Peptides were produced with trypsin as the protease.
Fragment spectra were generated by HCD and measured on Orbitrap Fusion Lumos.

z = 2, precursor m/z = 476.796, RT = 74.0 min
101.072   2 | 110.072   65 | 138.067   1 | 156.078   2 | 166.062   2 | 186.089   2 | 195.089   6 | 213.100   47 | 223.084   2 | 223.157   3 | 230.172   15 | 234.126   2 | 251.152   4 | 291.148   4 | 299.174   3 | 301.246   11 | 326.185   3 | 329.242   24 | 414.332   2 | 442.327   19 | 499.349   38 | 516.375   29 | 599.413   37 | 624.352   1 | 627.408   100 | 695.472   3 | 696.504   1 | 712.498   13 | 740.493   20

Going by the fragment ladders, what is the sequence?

A neutral mass of 951.577 Da follows from the precursor at m/z 476.796 with charge 2+.

y series, read from the C-terminus, starting from water plus a proton (19.018):
y2 213.100: +194.082 = maybe G + H; order not shown
y3 326.185: +113.085 = L/I
y ion 624.352: +298.167 = residues not identified by this step
From the last y ion up to MH+: 328.23 = V with the terminal +229.16

Start at 1.007 (a proton) and follow the b series from the N-terminus:
b1 329.242: +328.235 = V with the terminal +229.16
b2 442.327: +113.085 = L/I
b3 499.349: +57.022 = G
b4 627.408: +128.059 = Q
b5 740.493: +113.085 = L/I
End of the b ladder to MH+ - H2O: 194.08 = maybe G + H; order not shown

These singly charged ions give only part of the sequence: [+229.1629]-VLGQL{194.082}. L stands for leucine or isoleucine, which have the same mass.

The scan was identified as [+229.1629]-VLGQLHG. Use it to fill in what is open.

- HG: calculated 194.080, observed 194.082
The peptide's calculated mass is 951.570 Da.

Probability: 0.95
Explained peaks:
627.408 → b4
110.072 → imm(H)
213.100 → y2
499.349 → b3
599.413 → a4
329.242 → b1
740.493 → b5
442.327 → b2
230.172 → cleaved tag
712.498 → a5
301.246 → a1
195.089 → y2-H2O
251.152 → internal LH
223.157 → internal LH-CO
299.174 → internal LGQ
326.185 → y3
414.332 → a2
101.072 → imm(Q)
186.089 → internal GQ
624.352 → y6